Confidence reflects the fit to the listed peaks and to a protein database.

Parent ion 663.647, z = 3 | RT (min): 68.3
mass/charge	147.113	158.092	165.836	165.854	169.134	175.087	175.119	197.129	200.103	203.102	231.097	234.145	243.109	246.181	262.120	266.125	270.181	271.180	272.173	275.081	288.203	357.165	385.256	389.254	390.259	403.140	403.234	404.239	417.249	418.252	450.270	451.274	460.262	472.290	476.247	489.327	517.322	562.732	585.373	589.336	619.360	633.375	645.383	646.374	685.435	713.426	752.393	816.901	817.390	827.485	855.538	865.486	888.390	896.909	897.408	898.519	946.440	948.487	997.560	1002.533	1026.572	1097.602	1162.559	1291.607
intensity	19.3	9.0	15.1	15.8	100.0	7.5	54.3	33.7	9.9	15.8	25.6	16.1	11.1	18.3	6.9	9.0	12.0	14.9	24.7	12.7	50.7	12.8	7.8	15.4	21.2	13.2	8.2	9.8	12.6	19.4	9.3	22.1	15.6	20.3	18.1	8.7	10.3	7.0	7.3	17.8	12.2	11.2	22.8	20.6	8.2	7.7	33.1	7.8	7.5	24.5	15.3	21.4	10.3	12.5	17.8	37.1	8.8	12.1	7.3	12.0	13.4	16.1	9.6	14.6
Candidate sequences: {"PVC(cam)NQVEC(cam)HLYLNQSK": 0.99}
Mods: carbamidomethylation on C3 and carbamidomethylation on C8; Calculated monoisotopic mass: 1987.9244 Da; Explained intensity: 35%; Bond coverage: 12 of 15; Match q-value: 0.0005
Peaks accounted for:
| m/z | ion |
|---|---|
| 169.134 | a2 |
| 197.129 | b2 |
| 752.393 | y6 |
| 865.486 | y7 |
| 147.113 | y1 |
| 476.247 | y4 |
| 589.336 | y5 |
| 897.408 | y14++ isotope |
| 234.145 | y2 |
| 1291.607 | y10 |
| 403.140 | int(C(cam)NQ) |
| 357.165 | b3 |
| 896.909 | y14++ |
| 1002.533 | y8 |
| 888.390 | y14-NH3++ |
| 1162.559 | y9 |
| 946.440 | y15++ |
| 816.901 | y13++ |
| 562.732 | b9++ |

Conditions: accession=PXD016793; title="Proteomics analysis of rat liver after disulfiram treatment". Biological source: Rattus norvegicus. Experimental condition: strain: Sprague-Dawley; material: liver; treatment: disulfiram; dose: 100 mg/kg body weight; medium: standard diet; time: 12 weeks. Enzymatic digestion was performed using trypsin. Instrument: Q Exactive (fragmentation by HCD).